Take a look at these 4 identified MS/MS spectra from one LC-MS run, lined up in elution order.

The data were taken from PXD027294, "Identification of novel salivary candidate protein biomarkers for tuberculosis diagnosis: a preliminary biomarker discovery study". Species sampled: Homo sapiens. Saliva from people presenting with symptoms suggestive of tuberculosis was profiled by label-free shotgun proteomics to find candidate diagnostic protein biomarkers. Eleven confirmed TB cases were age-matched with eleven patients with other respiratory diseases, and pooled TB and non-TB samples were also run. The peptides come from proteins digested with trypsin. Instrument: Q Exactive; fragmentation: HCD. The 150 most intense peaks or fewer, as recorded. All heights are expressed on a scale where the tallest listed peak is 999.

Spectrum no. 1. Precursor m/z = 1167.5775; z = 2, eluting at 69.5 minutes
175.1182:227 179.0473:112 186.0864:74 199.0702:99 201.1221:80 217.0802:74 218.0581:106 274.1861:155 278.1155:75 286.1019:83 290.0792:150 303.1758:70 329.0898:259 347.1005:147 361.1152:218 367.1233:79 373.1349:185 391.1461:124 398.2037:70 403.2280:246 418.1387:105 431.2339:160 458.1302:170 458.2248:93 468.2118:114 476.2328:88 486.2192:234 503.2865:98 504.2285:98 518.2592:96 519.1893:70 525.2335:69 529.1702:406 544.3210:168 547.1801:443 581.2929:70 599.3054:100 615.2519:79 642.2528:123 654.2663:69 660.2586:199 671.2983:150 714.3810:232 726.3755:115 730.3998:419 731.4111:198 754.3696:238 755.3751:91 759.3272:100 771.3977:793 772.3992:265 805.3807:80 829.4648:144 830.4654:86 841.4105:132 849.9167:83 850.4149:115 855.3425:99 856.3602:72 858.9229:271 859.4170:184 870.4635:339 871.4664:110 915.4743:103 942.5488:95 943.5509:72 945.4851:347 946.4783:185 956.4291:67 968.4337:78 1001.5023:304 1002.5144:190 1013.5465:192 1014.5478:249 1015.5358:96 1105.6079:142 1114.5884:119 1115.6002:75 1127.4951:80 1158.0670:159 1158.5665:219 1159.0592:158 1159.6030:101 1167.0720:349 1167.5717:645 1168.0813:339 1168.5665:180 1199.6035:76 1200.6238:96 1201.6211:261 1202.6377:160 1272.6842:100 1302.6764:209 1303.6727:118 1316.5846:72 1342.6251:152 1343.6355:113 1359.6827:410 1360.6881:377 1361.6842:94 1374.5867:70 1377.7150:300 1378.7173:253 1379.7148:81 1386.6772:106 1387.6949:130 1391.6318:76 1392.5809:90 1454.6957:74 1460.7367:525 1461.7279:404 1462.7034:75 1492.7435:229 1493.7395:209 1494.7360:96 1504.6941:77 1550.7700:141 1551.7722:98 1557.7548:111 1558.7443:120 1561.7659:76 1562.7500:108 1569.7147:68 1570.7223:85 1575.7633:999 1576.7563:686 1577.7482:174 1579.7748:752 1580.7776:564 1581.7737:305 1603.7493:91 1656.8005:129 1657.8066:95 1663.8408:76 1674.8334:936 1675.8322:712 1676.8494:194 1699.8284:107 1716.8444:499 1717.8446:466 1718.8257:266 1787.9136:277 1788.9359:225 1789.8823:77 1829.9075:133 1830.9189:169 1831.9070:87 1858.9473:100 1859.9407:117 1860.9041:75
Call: NAEENLIYDYHLIDKLENK
Confidence in the match: fairly confident
Formula: C104H160N26O35
Explained peaks: 503.2865 y4, 1272.6842 y10, 1387.6949 y11, 1550.7700 y12, 1663.8408 y13, 186.0864 b2, 671.2983 b6, 1001.5023 y16-H2O++, 654.2663 b6-NH3, 1570.7223 b13-H2O, 1167.5717 precursor++, 1168.0813 precursor++ isotope, 1551.7722 y12 isotope
Likely co-fragmented peptide: EGC[Carbamidomethyl]EAIVDTGTSLMVGPVDEVR/2 at m/z 1167.55, with 175.1182 y1, 274.1861 y2, 347.1005 b3, 403.2280 y3, 547.1801 b5, 660.2586 b6, 759.3272 b7, 771.3977 y7, 870.4635 y8, 1114.5884 y10, 1201.6211 y11, 1359.6827 y13, 1460.7367 y14, 1575.7633 y15, 1674.8334 y16, 1787.9136 y17, 1858.9473 y18

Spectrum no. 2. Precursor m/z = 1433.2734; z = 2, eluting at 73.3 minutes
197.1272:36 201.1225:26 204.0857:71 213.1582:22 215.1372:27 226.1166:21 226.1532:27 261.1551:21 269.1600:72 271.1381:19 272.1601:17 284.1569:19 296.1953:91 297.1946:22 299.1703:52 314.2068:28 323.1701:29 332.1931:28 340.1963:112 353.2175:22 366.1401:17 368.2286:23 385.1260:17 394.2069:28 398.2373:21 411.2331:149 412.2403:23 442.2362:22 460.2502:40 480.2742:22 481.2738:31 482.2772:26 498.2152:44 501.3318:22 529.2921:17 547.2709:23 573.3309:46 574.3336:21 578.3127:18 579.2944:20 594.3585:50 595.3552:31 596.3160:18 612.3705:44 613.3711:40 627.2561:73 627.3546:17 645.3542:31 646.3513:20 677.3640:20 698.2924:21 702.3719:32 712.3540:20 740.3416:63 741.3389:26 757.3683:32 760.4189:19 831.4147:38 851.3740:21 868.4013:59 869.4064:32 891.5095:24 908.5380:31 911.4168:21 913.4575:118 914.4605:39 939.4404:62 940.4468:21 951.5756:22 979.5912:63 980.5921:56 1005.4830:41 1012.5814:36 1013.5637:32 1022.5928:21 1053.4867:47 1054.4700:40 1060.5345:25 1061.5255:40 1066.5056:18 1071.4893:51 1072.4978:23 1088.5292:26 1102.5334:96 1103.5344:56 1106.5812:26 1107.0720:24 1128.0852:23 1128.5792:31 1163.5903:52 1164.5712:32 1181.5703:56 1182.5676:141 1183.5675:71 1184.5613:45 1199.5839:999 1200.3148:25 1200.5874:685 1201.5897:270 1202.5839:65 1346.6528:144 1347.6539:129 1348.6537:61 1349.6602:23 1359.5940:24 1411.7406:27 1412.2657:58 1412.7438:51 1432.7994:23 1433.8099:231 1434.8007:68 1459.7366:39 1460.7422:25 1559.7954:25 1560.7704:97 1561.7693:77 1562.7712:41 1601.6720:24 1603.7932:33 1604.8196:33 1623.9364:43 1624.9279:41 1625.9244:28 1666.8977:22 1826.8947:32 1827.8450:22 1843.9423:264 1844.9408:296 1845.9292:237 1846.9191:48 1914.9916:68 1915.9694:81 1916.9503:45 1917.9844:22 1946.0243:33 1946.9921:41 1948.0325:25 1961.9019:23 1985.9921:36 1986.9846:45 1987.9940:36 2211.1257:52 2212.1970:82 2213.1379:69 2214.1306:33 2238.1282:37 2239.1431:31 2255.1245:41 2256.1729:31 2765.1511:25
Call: VTVLGQPKANPTVTLFPPSSEELQANK
Confidence in the match: fairly confident
Next best: VTLVGQPKANPTVTLFPPSSEELQANK - doubtful
Formula: C128H209N33O41
Explained peaks (first sequence): 261.1551 y2, 332.1931 y3, 460.2502 y4, 573.3309 y5, 702.3719 y6, 831.4147 y7, 1005.4830 y9, 1102.5334 y10, 1199.5839 y11, 1346.6528 y12, 1459.7366 y13, 1560.7704 y14, 201.1225 b2, 442.2362 y4-H2O, 1181.5703 y11-H2O, 1182.5676 y11-NH3, 296.1953 int. TVL-H2O, 299.1703 int. LGQ, 314.2068 int. TVL, 398.2373 int. VLGQ, 411.2331 int. GQPK, 498.2152 int. PPSSE, 627.2561 int. PPSSEE, 412.2403 int. GQPK isotope, 574.3336 y5 isotope, 1103.5344 y10 isotope, 1183.5675 y11-NH3 isotope, 1184.5613 y11-NH3 2nd isotope, 1200.5874 y11 isotope, 1201.5897 y11 2nd isotope, 1202.5839 y11 3rd isotope, 1347.6539 y12 isotope, 1348.6537 y12 2nd isotope, 1349.6602 y12 3rd isotope, 1460.7422 y13 isotope, 1561.7693 y14 isotope, 1562.7712 y14 2nd isotope

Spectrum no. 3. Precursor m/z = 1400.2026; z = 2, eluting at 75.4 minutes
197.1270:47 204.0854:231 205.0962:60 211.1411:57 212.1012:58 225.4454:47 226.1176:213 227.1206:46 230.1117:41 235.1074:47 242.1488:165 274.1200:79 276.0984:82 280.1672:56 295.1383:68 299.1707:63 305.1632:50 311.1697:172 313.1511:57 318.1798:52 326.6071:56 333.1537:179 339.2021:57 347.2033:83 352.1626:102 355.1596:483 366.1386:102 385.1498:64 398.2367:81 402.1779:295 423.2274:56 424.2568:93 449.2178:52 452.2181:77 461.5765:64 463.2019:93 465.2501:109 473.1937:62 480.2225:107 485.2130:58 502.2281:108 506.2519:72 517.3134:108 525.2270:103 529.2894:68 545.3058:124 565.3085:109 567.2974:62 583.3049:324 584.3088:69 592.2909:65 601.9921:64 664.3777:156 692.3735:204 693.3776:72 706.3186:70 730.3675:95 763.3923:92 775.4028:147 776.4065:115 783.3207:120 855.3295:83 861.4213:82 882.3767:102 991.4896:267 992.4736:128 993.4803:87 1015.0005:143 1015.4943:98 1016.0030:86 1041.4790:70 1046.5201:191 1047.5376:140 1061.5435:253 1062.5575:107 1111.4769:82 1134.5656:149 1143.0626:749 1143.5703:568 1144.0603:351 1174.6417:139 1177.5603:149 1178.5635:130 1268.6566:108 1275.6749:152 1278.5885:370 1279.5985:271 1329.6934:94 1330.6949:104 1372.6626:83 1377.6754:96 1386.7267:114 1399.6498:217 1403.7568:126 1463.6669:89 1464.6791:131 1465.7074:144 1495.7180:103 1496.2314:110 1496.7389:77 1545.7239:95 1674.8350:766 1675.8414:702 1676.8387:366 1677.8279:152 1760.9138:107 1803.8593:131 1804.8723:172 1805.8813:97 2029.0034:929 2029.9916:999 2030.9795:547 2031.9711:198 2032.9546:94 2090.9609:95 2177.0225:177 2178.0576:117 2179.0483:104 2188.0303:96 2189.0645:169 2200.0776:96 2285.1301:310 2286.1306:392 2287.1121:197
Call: IQC[Carbamidomethyl]LPPSQDEEVQTIGQIELC[Carbamidomethyl]LTK
Confidence in the match: fairly confident
Formula: C119H199N31O42S2
Explained peaks: 763.3923 y6, 1061.5435 y9, 1174.6417 y10, 1275.6749 y11, 1403.7568 y12, 1760.9138 y15, 2188.0303 y19, 2285.1301 y20, 1143.0626 y20++, 242.1488 b2, 402.1779 b3, 1386.7267 y12-NH3, 1134.5656 y20-NH3++, 385.1498 b3-NH3, 1143.5703 y20++ isotope, 2286.1306 y20 isotope

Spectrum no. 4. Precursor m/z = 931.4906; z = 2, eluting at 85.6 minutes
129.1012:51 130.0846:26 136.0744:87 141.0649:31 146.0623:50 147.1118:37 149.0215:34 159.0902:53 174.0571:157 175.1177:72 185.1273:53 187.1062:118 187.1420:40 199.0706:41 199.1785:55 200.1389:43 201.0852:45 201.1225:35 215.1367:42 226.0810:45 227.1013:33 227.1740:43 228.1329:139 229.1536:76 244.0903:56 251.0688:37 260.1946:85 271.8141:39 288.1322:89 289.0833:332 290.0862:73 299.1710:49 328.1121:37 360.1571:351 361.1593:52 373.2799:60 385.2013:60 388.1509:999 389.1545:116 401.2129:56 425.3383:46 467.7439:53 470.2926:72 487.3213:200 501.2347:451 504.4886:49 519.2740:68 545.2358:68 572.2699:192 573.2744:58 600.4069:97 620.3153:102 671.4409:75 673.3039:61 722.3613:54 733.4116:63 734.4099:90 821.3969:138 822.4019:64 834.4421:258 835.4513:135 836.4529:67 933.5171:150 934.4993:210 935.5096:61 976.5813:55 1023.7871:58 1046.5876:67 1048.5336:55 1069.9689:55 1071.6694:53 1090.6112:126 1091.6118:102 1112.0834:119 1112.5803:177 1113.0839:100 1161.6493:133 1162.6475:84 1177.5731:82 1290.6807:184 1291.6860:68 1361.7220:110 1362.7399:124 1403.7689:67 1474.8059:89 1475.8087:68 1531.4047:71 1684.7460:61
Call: [Acetyl]-MDVLAEANGTFALNLLK
Confidence in the match: confident
Formula: C83H136N20O26S
Explained peaks: 147.1118 y1, 260.1946 y2, 373.2799 y3, 487.3213 y4, 600.4069 y5, 671.4409 y6, 976.5813 y9, 1090.6112 y10, 1161.6493 y11, 1361.7220 y13, 1474.8059 y14, 174.0571 b1, 289.0833 b2, 388.1509 b3, 501.2347 b4, 572.2699 b5, 129.1012 y1-H2O, 130.0846 y1-NH3, 470.2926 y4-NH3, 146.0623 a1, 360.1571 a3, 185.1273 int. LA, 199.1785 int. LL-CO, 200.1389 int. LN-CO, 201.0852 int. AE, 227.1740 int. LL, 228.1329 int. LN, 299.1710 int. ALN, 290.0862 b2 isotope, 361.1593 a3 isotope, 389.1545 b3 isotope, 573.2744 b5 isotope, 1091.6118 y10 isotope, 1162.6475 y11 isotope, 1475.8087 y14 isotope